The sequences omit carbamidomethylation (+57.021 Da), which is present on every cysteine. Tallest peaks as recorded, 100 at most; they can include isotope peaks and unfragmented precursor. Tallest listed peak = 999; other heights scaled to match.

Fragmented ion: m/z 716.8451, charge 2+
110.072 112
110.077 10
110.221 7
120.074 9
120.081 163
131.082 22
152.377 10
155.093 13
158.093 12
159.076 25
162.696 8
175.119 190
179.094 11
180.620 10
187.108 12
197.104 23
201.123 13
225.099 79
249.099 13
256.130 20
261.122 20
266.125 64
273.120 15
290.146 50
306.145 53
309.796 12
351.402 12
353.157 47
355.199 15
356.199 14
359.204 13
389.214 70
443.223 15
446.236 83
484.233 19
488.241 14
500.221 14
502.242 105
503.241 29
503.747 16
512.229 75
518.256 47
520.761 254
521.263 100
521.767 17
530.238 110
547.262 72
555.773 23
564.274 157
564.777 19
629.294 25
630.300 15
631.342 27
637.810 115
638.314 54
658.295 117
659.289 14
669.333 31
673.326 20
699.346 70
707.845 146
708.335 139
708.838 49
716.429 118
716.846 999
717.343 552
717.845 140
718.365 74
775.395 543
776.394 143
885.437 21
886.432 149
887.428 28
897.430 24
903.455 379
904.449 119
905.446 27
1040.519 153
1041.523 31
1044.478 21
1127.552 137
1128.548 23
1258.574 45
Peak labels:
  110.07 imm H
  120.08 imm F
  131.08 a2+
  158.09 y1-NH3+
  159.08 b2+
  175.12 y1+
  197.10 int. SH-CO
  201.12 int. SI
  225.10 int. SH
  266.13 int. HQ
  273.12 y2-NH3+
  290.15 y2+
  306.15 b3+
  353.16 int. SHQ
  389.21 y3+
  443.22 y8-H2O++
  502.24 a5+
  503.24 a5+ M+1
  512.23 b5-H2O+
  518.26 y4+
  520.76 y9++
  521.26 y9++ M+1
  521.77 y9++ M+2
  530.24 b5+
  564.27 y10++
  564.78 y10++ M+1
  629.29 y11-NH3++
  630.30 a6+
  631.34 y5+
  637.81 y11++
  638.31 y11++ M+1
  658.30 b6+
  673.33 y12++
  707.85 precursor-H2O++
  708.34 precursor-NH3++
  708.84 precursor-NH3++ M+1
  716.85 precursor++
  717.34 precursor++ M+1
  717.85 precursor++ M+2
  775.40 y7+
  776.39 y7+ M+1
  885.44 y8-H2O+
  886.43 y8-NH3+
  887.43 y8-NH3+ M+1
  897.43 b9-H2O+
  903.46 y8+
  1040.52 y9+
  1041.52 y9+ M+1
  1044.48 b10+
  1127.55 y10+
  1128.55 y10+ M+1
  1258.57 b12+
Likeliest peptide: SAFSHQGSIQ[Deamidated]VDR (very strong)
PTMs: deamidation on Q10
Taxon: Homo sapiens
Observed mass: 1431.676 Da
Order not fixed by the main ion series: G7-S8

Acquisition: The analysed material came from Homo sapiens. Digest: trypsin. Fragmentation type: HCD.